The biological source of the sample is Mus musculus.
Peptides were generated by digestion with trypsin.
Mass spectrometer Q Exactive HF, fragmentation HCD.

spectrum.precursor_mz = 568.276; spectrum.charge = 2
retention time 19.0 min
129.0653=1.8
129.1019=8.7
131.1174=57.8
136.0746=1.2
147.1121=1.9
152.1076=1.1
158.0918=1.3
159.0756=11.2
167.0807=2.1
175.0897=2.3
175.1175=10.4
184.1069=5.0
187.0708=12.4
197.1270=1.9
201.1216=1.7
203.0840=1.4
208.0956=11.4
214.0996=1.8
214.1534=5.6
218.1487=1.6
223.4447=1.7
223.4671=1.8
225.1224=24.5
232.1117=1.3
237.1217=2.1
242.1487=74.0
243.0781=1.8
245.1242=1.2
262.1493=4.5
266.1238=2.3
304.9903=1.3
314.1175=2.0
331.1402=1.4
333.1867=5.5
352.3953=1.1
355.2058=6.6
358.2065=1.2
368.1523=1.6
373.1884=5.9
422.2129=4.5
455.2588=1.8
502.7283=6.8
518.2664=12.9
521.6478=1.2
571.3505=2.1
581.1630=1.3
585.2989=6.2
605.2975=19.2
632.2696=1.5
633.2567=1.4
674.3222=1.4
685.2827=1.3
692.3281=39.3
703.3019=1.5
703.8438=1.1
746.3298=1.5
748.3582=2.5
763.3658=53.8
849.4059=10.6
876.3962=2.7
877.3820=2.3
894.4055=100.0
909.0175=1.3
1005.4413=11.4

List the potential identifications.
LQMASSGQASR
Probability correct: 99%

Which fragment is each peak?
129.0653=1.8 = unknown
129.1019=8.7 = unknown
131.1174=57.8 = unknown
136.0746=1.2 = unknown
147.1121=1.9 = unknown
152.1076=1.1 = unknown
158.0918=1.3 = y1-NH3+
159.0756=11.2 = AS internal
167.0807=2.1 = unknown
175.0897=2.3 = MA-CO internal
175.1175=10.4 = y1+
184.1069=5.0 = unknown
187.0708=12.4 = unknown
197.1270=1.9 = unknown
201.1216=1.7 = unknown
203.0840=1.4 = MA internal
208.0956=11.4 = unknown
214.0996=1.8 = unknown
214.1534=5.6 = a2+
218.1487=1.6 = unknown
223.4447=1.7 = unknown
223.4671=1.8 = unknown
225.1224=24.5 = b2-NH3+
232.1117=1.3 = unknown
237.1217=2.1 = unknown
242.1487=74.0 = b2+
243.0781=1.8 = unknown
245.1242=1.2 = y2-NH3+
262.1493=4.5 = y2+
266.1238=2.3 = unknown
304.9903=1.3 = unknown
314.1175=2.0 = unknown
331.1402=1.4 = QMA internal
333.1867=5.5 = y3+
352.3953=1.1 = unknown
355.2058=6.6 = unknown
358.2065=1.2 = unknown
368.1523=1.6 = unknown
373.1884=5.9 = b3+
422.2129=4.5 = unknown
455.2588=1.8 = unknown
502.7283=6.8 = y10-H2O++
518.2664=12.9 = y5+
521.6478=1.2 = unknown
571.3505=2.1 = unknown
581.1630=1.3 = unknown
585.2989=6.2 = unknown
605.2975=19.2 = y6+
632.2696=1.5 = unknown
633.2567=1.4 = unknown
674.3222=1.4 = y7-H2O+
685.2827=1.3 = unknown
692.3281=39.3 = y7+
703.3019=1.5 = unknown
703.8438=1.1 = unknown
746.3298=1.5 = unknown
748.3582=2.5 = unknown
763.3658=53.8 = y8+
849.4059=10.6 = unknown
876.3962=2.7 = y9-H2O+
877.3820=2.3 = y9-NH3+
894.4055=100.0 = y9+
909.0175=1.3 = unknown
1005.4413=11.4 = y10-NH3+

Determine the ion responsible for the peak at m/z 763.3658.
m/z 763.3658 is assigned as y8+, that is, the last 8 residues (ASSGQASR), charge 1+.